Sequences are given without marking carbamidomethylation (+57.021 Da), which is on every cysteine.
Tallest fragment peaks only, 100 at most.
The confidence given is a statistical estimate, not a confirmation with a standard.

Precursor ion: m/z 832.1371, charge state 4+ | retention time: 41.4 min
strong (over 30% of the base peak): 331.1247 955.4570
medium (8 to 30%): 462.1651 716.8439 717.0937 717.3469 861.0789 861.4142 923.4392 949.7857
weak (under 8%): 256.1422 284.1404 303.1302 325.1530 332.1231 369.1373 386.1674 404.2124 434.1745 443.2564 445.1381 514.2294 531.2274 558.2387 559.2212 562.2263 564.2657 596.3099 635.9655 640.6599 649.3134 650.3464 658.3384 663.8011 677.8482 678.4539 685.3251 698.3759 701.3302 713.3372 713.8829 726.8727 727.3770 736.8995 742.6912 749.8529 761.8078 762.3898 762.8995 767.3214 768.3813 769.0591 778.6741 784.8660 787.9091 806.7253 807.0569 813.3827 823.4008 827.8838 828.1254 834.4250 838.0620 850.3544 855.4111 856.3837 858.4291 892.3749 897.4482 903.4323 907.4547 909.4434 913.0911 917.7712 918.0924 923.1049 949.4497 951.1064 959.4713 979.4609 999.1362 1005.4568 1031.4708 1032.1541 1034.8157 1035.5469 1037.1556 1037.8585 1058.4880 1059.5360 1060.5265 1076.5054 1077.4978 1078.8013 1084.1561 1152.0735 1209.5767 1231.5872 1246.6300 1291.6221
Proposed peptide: SENMPWYDGQTVLEHLEGLHSHDVFEAGK
Certainty: very likely, 90%
Error: +1.4 ppm; Matched intensity: 51%; Residues whose order the peaks leave open: S1-E2, G9-Q10, T11-V12, L13-L16, E17-D23, V24-F25, E26-K29
Peak annotations:
256.1422 → int PW-28
284.1404 → int PW
303.1302 → a3
331.1247 → b3
404.2124 → y4
445.1381 → b4-17
462.1651 → b4
559.2212 → b5
562.2263 → int PWYD
650.3464 → y6
713.3372 → y13(2+)
768.3813 → y21(3+)
806.7253 → y22(3+)
807.0569 → y22(3+)+i
827.8838 → prec-17(4+)
861.0789 → y23(3+)
861.4142 → y23(3+)+i
923.1049 → y24(3+)
923.4392 → y24(3+)+i
955.4570 → y25(3+)
959.4713 → y17(2+)
999.1362 → y26(3+)
1037.1556 → y27(3+)
1059.5360 → y19(2+)
1152.0735 → y21(2+)
1209.5767 → y22(2+)

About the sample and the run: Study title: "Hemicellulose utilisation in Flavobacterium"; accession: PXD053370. The sample comes from Flavobacterium sp. F52. Experimental condition: strain: DSM2064 (UW101); material: whole cells; medium: minimal A medium with xyloglucan. Enzyme: trypsin. The measurements were made on Orbitrap Fusion.